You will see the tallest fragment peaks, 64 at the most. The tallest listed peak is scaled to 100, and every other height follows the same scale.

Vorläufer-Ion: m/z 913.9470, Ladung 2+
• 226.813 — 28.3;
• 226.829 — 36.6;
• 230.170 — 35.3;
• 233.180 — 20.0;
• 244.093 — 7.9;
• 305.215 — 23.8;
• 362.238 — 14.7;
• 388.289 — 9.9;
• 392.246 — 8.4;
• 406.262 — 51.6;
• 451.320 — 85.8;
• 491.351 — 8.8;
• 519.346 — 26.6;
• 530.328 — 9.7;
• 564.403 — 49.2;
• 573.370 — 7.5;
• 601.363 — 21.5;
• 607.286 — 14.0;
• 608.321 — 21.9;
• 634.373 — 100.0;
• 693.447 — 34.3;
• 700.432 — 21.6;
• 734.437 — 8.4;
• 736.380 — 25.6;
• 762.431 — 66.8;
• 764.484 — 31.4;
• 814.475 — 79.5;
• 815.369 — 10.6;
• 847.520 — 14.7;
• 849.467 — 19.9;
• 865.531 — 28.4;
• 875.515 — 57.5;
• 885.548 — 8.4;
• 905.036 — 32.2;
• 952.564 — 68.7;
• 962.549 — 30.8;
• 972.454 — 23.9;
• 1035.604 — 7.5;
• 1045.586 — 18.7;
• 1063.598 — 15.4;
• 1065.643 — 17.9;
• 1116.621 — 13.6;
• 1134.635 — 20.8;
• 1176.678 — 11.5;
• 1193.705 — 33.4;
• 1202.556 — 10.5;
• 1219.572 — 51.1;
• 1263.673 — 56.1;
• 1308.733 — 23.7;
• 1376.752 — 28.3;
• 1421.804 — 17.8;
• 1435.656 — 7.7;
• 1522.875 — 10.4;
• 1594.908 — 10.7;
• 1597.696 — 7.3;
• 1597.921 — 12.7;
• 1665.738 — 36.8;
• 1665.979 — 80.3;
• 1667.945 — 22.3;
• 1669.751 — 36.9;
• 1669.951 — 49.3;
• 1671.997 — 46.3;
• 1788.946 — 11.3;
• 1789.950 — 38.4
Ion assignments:
1219.572	y9+
736.380	b4+
305.215	cleaved tag
608.321	b3+
849.467	b5+
815.369	y6+
1202.556	y9-NH3+
392.246	b1+
1435.656	y11+
Assignment: [TMTpro]-STDQIYSYFNER (90%)
Mods: a TMTpro tag on the N-terminus; Molecular formula: C75[13C]7H120N18[15N]2O27; Precursor mass error: -0.7 ppm; Bond coverage: 5 of 11; Protein: Uncharacterized protein (Bd2932, Q6MJ51); Location: 889-900; Species: Bdellovibrio bacteriovorus; Observed mass: 1825.879 Da
Looks chimeric with: [TMTpro]-TIDQLSTAELK[TMTpro] (2+), giving y1+ 451.320, b2+ 519.346, y2+ 564.403, b3+ 634.373, y3+ 693.447, b4+ 762.431, y4+ 764.484, y5+ 865.531, b5+ 875.515, y6+ 952.564, b6+ 962.549, b7+ 1063.598, y7+ 1065.643, b8+ 1134.635, y8+ 1193.705, b9+ 1263.673, y9+ 1308.733, b10+ 1376.752

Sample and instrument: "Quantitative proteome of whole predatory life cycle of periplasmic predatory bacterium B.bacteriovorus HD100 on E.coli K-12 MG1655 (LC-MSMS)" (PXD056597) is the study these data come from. Sample from Bdellovibrio bacteriovorus HD100. Conditions of this sample: strain: HD100 and K-12 MG1655; material: cell pellet; genotype: wild type; medium: Ca/HEPES buffer. Proteins were proteolysed with trypsin. Mass spectrometer: Orbitrap Fusion Lumos.